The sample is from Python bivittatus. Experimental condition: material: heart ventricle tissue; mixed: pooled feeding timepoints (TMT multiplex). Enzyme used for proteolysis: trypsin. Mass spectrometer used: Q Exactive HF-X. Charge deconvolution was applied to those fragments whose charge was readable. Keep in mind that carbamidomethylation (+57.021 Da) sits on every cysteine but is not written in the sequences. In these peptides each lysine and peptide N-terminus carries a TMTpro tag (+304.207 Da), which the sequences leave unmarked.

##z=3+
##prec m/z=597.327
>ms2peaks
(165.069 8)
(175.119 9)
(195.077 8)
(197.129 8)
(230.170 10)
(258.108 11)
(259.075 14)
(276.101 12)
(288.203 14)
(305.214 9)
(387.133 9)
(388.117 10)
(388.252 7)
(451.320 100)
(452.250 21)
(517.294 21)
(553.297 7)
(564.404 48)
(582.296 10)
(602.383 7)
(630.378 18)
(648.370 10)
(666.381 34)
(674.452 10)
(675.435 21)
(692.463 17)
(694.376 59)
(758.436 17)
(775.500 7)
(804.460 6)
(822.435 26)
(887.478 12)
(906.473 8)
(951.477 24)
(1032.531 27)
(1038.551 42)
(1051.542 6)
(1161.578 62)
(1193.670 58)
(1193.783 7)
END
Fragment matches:
* 451.320 = y1
* 564.404 = y2
* 692.463 = y3
* 452.250 = b1
* 694.376 = b3
* 822.435 = b4
* 951.477 = b5
* 674.452 = y3-H2O
* 675.435 = y3-NH3
* 775.500 = y4-CH4SO
* 517.294 = b2-CH4SO
* 630.378 = b3-CH4SO
* 758.436 = b4-CH4SO
* 887.478 = b5-CH4SO
* 553.297 = a2
* 666.381 = a3
* 258.108 = internal QE
* 276.101 = internal M(ox)Q
* 305.214 = tag ion
Peptide call: M(ox)EIQEM(ox)QLK
Est. probability: 0.50
Alternatives: M(ox)ELQEM(ox)QLK (0.45)
The I/L forms fit the peaks equally well.
Measured neutral mass: 1788.959 Da